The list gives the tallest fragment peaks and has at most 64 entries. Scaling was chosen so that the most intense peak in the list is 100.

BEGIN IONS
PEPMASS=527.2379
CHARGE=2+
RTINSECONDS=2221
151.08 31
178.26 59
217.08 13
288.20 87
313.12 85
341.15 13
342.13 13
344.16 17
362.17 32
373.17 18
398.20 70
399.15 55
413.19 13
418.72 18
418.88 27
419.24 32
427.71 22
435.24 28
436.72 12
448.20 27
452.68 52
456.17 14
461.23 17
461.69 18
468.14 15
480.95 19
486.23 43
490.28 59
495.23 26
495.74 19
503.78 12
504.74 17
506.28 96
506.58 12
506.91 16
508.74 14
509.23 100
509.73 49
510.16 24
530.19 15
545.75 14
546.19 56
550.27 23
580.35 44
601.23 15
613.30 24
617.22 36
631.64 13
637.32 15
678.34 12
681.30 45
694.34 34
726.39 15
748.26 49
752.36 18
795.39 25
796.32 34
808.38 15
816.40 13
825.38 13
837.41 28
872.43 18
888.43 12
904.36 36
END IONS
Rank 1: EETGM[Oxidation]AMRI
Estimated probability: 50%
Could also be: EETGMAM[Oxidation]RI (45%)
The site of the modification is ambiguous.
Protein match: Protein-glutamine gamma-glutamyltransferase 2 (TGM2, P21980)
Annotated peaks (first sequence):
| m/z | ion |
|---|---|
| 288.20 | y2 |
| 342.13 | b3-H2O |
| 398.20 | y7(2+) |
| 399.15 | b4-H2O |
| 419.24 | y3 |
| 452.68 | b8-H2O(2+) |
| 461.69 | b8(2+) |
| 490.28 | y4 |
| 546.19 | b5-H2O |
| 617.22 | b6-H2O |
| 637.32 | y5 |
| 694.34 | y6 |
| 748.26 | b7-H2O |
| 795.39 | y7 |
| 904.36 | b8-H2O |

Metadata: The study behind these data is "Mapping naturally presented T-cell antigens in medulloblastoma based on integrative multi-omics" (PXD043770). The origin of the sample is Homo sapiens. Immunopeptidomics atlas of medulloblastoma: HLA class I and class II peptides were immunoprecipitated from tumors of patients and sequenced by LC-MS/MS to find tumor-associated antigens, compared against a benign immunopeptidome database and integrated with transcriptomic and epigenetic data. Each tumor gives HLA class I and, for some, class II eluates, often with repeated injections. Sample details: material: brain tumor tissue; clinical group: medulloblastoma; extract: HLA class I immunoprecipitation (W6/32). Protease: none. The instrument was Orbitrap Fusion Lumos, and the fragmentation method was CID.